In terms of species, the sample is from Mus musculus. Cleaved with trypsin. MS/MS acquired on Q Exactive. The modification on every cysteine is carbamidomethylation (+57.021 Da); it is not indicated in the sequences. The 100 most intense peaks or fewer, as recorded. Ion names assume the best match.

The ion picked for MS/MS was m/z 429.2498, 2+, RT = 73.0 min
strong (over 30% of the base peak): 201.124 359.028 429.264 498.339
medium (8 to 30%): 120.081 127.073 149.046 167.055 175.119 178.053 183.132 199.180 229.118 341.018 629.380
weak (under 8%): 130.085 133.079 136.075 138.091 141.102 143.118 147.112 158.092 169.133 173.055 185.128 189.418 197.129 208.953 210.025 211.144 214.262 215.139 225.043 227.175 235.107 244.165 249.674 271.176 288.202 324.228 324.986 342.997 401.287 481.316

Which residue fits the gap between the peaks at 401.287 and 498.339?
Here the gap is 97.052, a match for proline (P) with its residue mass of 97.053.

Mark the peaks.
158.092  y1-NH3
175.119  y1
199.180  internal LL-CO
201.124  a2
211.144  internal PL
227.175  internal LL
229.118  b2
249.674  y4(2+)
271.176  y2-NH3
288.202  y2
324.228  internal PLL
401.287  y3
481.316  y4-NH3
498.339  y4
629.380  y5

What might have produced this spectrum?
DLMPLLR (confidence 0.99)

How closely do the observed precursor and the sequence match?
From the calculated m/z, 429.2493, an error of +1.2 ppm follows.